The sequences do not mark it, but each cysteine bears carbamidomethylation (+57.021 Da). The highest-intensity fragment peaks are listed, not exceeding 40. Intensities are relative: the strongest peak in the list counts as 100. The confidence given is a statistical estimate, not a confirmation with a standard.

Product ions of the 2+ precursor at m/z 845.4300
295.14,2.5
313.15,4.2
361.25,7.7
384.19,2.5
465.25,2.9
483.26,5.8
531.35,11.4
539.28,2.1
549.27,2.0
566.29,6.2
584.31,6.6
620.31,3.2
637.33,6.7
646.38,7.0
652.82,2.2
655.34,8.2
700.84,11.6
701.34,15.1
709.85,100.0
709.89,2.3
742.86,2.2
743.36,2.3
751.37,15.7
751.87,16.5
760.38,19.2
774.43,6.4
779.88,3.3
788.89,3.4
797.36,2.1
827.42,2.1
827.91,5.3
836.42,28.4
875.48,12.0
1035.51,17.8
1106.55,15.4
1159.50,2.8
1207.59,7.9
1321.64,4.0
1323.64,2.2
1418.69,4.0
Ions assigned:
y3 +TIK	361.25
y5 +GL	531.35
y6 +D	646.38
y7 +Q	774.43
y8 +T	875.48
y9 +C	1035.51
y10 +A	1106.55
y11 +T	1207.59
y12 +N	1321.64
y13 +P	1418.69
y13++	709.85
y14++ +T	760.38
y15++ +G	788.89
b5	483.26
b6 +T	584.31
b7 +A	655.34
b11	1159.50
y13-H2O++	700.84
y13-NH3++	701.34
y14-H2O++	751.37
y15-H2O++	779.88
b5-H2O	465.25
b6-H2O	566.29
b7-H2O	637.33
b8-H2O	797.36
precursor-H2O++	836.42
int. TPN-H2O	295.14
int. TPN	313.15
int. PNTA	384.19
y14-H2O++ 13C	751.87
Likeliest peptide: LGTPNTACTQDGLTIK
Conf.: firm
Calculated mass: 1688.8403 Da | Explained intensity: 93% | Backbone bonds with an ion: 12 of 15 | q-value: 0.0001 | Source protein: Uncharacterized protein (EDS130_LOCUS19195, A0A816BPM1) | Residues: 430-445 | Precursor neutral mass: 1688.845 Da | Residues the ladder does not order: G12-L13, T14-K16

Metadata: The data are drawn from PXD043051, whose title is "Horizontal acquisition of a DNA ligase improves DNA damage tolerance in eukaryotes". The sample was obtained from Adineta vaga. Experimental condition: material: whole animal soluble protein extract. Protease for the digest: trypsin. Recorded on timsTOF Pro.